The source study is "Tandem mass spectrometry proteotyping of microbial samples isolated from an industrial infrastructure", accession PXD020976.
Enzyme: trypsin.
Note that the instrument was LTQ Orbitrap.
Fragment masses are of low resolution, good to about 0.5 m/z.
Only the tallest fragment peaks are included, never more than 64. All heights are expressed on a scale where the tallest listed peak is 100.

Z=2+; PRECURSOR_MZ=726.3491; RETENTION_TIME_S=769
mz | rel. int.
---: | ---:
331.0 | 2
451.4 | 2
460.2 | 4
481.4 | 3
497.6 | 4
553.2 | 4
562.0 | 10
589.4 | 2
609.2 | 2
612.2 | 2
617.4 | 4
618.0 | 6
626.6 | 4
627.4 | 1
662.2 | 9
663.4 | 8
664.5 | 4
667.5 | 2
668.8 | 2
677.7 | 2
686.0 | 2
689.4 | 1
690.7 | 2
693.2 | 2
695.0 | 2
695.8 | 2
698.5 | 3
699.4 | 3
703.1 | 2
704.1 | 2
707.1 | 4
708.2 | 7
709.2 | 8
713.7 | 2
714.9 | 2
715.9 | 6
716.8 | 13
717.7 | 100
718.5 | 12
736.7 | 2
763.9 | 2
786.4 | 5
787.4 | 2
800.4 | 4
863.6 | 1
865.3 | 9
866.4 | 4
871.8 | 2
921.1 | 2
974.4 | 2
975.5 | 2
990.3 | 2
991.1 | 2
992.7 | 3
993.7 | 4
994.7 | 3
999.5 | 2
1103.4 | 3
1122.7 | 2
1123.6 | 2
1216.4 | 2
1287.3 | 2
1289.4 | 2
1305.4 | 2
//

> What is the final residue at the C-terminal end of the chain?
That is lysine (K).

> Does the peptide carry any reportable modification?
No, nothing to report.

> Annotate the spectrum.
mz,ion
460.2,y4
865.3,y7
1122.7,y9
562.0,y9^2+
662.2,y11^2+
1103.4,b9-H2O
1216.4,b10-H2O
717.7,parent-H2O^2+
866.4,y7 M+1

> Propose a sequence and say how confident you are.
EAEEKEFEELAK
ID confidence: near certain, 99%